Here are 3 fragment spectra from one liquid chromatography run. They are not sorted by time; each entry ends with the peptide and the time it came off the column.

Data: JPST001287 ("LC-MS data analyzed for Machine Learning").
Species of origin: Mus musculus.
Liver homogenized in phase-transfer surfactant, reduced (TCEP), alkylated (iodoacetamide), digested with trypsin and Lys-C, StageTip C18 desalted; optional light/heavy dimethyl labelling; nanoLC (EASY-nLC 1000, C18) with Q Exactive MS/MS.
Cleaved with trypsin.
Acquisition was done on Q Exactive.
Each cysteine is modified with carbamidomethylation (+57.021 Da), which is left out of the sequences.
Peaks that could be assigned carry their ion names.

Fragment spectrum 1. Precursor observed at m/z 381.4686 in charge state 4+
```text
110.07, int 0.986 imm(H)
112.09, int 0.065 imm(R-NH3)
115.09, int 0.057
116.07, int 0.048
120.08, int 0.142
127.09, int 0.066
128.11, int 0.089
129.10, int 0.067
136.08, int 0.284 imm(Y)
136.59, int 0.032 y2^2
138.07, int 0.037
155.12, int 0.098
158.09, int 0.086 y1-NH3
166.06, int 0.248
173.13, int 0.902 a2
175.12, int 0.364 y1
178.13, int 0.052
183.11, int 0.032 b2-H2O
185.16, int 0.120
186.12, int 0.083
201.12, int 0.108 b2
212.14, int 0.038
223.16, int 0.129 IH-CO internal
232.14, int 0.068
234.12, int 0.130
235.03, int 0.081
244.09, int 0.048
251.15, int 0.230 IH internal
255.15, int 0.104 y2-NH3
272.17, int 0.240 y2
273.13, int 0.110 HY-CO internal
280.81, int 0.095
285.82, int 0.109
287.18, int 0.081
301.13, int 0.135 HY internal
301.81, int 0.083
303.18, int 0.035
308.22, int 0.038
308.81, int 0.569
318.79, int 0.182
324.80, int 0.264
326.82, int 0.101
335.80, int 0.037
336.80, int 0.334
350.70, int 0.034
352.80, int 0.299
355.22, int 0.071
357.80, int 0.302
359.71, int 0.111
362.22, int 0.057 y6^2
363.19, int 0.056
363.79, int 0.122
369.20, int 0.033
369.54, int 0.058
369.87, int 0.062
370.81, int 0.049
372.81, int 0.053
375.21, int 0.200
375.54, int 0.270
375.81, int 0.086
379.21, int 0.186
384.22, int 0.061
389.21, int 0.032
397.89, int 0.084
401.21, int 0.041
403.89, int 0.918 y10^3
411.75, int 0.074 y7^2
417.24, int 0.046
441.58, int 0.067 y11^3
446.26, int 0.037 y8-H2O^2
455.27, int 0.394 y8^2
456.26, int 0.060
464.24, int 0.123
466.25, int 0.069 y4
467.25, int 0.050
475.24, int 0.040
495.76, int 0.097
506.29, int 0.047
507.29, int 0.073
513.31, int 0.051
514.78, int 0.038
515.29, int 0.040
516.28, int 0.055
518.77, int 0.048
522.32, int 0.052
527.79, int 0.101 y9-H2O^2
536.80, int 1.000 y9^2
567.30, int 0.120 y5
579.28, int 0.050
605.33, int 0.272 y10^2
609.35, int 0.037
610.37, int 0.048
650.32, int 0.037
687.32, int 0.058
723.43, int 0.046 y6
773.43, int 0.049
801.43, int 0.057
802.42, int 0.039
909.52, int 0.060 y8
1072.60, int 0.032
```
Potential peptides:
1) TVIHYSVK(me2)TGHPR (90%)
RT: 8.9 min

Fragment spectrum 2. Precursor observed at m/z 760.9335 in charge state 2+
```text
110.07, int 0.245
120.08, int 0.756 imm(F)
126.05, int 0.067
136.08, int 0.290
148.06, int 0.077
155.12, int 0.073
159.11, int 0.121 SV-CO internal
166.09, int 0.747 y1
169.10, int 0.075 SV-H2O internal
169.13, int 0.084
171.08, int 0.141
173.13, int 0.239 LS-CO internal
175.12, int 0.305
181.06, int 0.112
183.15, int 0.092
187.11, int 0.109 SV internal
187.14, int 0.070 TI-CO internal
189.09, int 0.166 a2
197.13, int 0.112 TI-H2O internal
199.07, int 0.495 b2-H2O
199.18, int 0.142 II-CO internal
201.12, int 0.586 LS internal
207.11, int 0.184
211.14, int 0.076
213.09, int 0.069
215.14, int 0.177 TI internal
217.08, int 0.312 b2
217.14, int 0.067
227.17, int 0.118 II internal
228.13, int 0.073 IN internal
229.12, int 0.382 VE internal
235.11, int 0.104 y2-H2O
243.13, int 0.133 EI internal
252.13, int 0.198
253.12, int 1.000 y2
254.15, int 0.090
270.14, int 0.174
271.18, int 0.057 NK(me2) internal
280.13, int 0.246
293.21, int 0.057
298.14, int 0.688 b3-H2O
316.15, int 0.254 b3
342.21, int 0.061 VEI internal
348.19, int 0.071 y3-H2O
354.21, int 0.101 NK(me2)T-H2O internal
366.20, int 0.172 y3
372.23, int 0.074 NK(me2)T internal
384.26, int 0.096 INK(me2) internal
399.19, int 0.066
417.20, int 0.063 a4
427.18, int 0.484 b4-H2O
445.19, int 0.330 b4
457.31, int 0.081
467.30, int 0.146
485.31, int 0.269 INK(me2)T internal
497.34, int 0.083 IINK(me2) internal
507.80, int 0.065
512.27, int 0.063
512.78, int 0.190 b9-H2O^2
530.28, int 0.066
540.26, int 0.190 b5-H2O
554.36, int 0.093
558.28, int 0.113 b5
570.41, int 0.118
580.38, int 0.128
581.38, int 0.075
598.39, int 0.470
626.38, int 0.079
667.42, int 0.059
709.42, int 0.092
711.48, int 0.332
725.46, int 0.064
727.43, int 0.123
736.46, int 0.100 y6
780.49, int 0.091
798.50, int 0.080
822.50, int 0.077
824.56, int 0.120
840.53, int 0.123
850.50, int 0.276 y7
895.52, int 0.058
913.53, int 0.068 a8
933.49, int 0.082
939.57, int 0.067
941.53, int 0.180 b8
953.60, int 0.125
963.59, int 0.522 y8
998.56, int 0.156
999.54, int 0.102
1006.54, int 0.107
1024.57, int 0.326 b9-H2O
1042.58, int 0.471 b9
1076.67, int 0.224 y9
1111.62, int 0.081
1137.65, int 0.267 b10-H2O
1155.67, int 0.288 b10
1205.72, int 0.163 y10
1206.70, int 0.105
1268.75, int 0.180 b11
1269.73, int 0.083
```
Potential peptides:
1) ESVEIINK(me2)TILSF (90%)
RT: 31.1 min

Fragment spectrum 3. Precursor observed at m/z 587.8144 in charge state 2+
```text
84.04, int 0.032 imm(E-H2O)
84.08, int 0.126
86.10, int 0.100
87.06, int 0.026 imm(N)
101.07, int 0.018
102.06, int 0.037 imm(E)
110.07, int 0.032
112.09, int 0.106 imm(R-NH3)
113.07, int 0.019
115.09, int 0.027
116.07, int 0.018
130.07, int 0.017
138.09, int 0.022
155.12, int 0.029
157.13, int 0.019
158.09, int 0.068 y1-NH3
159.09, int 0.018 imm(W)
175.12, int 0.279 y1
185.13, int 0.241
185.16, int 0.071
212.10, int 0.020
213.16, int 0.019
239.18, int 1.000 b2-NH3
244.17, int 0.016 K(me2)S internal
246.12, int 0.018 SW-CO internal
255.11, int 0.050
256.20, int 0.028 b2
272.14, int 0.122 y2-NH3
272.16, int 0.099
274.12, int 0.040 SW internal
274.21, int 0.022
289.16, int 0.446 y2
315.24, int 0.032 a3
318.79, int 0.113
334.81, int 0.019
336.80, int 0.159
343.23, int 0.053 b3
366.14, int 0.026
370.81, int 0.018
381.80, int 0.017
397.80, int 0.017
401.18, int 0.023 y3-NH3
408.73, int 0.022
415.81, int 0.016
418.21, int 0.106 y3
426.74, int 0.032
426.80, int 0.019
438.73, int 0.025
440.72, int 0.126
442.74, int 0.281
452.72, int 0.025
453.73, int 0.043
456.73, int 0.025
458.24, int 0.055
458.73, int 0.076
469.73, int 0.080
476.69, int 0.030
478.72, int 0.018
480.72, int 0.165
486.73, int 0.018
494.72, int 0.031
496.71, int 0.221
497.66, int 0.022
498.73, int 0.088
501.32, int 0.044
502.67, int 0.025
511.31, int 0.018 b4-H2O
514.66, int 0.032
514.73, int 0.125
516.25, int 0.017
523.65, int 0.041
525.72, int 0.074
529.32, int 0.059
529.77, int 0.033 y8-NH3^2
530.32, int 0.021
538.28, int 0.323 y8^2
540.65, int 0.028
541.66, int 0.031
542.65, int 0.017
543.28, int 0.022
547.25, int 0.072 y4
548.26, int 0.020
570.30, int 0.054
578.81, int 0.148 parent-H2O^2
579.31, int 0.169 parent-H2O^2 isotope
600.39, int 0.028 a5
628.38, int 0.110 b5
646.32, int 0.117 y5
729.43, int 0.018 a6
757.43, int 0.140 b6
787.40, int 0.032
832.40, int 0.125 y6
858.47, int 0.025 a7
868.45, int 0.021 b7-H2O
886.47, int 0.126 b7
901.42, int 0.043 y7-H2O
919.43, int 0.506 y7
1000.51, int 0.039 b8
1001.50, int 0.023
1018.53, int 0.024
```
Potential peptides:
1) VK(me2)SWVEENR (90%)
RT: 11.0 min